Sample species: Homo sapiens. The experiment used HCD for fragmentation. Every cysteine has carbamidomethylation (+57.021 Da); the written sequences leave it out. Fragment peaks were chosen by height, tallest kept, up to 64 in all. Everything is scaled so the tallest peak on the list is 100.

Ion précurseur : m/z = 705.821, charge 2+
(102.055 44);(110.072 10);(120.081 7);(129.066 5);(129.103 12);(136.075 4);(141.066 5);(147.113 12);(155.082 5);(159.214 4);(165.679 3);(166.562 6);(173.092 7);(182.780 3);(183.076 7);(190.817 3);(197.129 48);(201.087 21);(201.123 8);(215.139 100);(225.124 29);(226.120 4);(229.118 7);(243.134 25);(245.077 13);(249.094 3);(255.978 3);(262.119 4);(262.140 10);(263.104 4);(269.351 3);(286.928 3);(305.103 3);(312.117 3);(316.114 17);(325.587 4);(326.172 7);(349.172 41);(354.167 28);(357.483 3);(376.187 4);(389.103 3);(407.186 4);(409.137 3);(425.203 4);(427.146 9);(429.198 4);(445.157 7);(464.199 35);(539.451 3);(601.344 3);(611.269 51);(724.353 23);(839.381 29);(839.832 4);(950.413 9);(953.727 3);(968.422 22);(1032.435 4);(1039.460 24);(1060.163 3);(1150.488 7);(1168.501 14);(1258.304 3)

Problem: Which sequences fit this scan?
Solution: ELEAEDIFDSDK (prob. 99%)

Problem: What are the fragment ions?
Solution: 102.055 a1, 120.081 F immonium, 129.103 y1-18, 147.113 y1, 173.092 int(EA-28), 183.076 int(EA-18), 201.087 int(EA), 201.123 int(DI-28), 215.139 a2, 225.124 b2-18, 229.118 int(DI), 243.134 b2, 245.077 int(ED), 262.140 y2, 263.104 int(FD), 316.114 int(AED), 349.172 y3, 354.167 b3-18, 376.187 int(DIF), 425.203 b4-18, 429.198 int(AEDI), 445.157 int(EAED), 464.199 y4, 611.269 y5, 724.353 y6, 839.381 y7, 950.413 y8-18, 968.422 y8, 1039.460 y9, 1150.488 y10-18, 1168.501 y10

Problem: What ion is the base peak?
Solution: Assignment for m/z 215.139: a2, i.e. the first 2 residues (EL), charge 1+, minus CO.

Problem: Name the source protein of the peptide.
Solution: Calmin (CLMN, Q96JQ2), residues 292 to 303.